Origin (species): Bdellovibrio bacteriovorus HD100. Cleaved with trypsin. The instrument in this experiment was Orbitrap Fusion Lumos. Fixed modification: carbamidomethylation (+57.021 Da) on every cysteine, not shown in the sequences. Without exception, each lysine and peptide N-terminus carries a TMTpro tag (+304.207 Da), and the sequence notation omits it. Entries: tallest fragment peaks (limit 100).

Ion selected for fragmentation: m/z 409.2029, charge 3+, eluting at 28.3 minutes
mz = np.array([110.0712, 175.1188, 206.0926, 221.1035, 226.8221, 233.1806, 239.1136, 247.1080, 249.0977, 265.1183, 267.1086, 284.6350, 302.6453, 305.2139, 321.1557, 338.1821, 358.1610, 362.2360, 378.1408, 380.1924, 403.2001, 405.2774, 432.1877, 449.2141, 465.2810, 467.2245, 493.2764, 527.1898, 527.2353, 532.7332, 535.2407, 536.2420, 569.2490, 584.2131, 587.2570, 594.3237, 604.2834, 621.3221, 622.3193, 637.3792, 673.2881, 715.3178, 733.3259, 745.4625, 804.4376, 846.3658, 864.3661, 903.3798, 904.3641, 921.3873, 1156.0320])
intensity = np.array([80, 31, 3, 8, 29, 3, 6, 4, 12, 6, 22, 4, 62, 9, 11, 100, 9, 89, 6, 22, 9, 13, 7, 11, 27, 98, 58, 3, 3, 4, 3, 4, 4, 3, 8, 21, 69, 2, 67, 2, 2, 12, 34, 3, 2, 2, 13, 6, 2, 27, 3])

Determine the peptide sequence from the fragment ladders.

A precursor at m/z 409.2029 with charge 3+ means a neutral mass of 1224.587 Da.

y ladder from the C-terminus, baseline water + proton = 19.018:
y1 175.1188: +156.1010 = R
y2 338.1821: +163.0633 = Y
y3 467.2245: +129.0424 = E
y4 604.2834: +137.0589 = H
y5 733.3259: +129.0425 = E
y6 864.3661: +131.0402 = M
End of the y ladder to MH+: 361.23 = G with the terminal +304.21

b ions in order from the N-terminus, measured from a proton (1.007):
b1 362.2360: +361.2287 = G with the terminal +304.21
b2 493.2764: +131.0404 = M
b3 622.3193: +129.0429 = E

Matched peptide: GMEHEYR. Calculated mass: 1224.588 Da.

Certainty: secure
Peak assignments: imm(H) (110.07), y1+ (175.12), internal-EH-CO (239.11), internal-EH-H2O (249.10), internal-EH (267.11), y4++ (302.65), whole tag (305.21), y2-NH3+ (321.16), y2+ (338.18), y5-H2O++ (358.16), b1+ (362.24), b4++ (380.19), precursor-H2O+++ (403.20), y3-H2O+ (449.21), a2+ (465.28), y3+ (467.22), b2+ (493.28), internal-MEHE (527.19), y4-NH3+ (587.26), a3+ (594.32), y4+ (604.28), b3+ (622.32), y5-H2O+ (715.32), y5+ (733.33), y6+ (864.37)